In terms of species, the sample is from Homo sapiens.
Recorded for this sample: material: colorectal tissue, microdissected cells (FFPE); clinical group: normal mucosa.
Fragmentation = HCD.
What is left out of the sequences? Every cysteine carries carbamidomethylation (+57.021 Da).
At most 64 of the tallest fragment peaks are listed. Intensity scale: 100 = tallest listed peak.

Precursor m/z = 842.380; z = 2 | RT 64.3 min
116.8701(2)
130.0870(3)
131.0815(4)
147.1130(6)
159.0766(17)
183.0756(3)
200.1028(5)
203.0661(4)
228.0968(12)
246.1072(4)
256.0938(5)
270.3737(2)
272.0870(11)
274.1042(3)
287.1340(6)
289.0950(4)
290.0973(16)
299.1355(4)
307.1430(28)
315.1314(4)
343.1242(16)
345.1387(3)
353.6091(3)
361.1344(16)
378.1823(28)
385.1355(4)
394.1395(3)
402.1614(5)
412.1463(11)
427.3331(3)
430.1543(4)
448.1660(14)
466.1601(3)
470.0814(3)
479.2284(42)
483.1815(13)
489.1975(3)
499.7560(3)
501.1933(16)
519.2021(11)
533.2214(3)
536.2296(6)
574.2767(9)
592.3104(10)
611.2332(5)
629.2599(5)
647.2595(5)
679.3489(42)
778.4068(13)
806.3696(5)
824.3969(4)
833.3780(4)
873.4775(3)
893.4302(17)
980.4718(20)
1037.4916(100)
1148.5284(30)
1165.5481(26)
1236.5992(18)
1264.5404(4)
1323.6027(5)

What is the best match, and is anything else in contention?
- ASSDSAQGSDVSLTACK, 0.99

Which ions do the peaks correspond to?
[(147.1130, "y1+"), (307.1430, "y2+"), (378.1823, "y3+"), (479.2284, "y4+"), (592.3104, "y5+"), (679.3489, "y6+"), (778.4068, "y7+"), (893.4302, "y8+"), (980.4718, "y9+"), (1037.4916, "y10+"), (1165.5481, "y11+"), (1236.5992, "y12+"), (1323.6027, "y13+"), (159.0766, "b2+"), (246.1072, "b3+"), (361.1344, "b4+"), (448.1660, "b5+"), (519.2021, "b6+"), (647.2595, "b7+"), (130.0870, "y1-NH3+"), (1148.5284, "y11-NH3+"), (574.2767, "y11-H2O++"), (228.0968, "b3-H2O+"), (343.1242, "b4-H2O+"), (430.1543, "b5-H2O+"), (501.1933, "b6-H2O+"), (629.2599, "b7-H2O+"), (131.0815, "a2+"), (833.3780, "precursor-H2O++"), (200.1028, "internal AQ"), (203.0661, "internal SD"), (256.0938, "internal DSA-H2O"), (272.0870, "internal SSD-H2O"), (274.1042, "internal DSA"), (287.1340, "internal SAQ"), (290.0973, "internal SSD"), (402.1614, "internal DSAQ")]

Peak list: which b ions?
b2, b3, b4, b5, b6 and b7.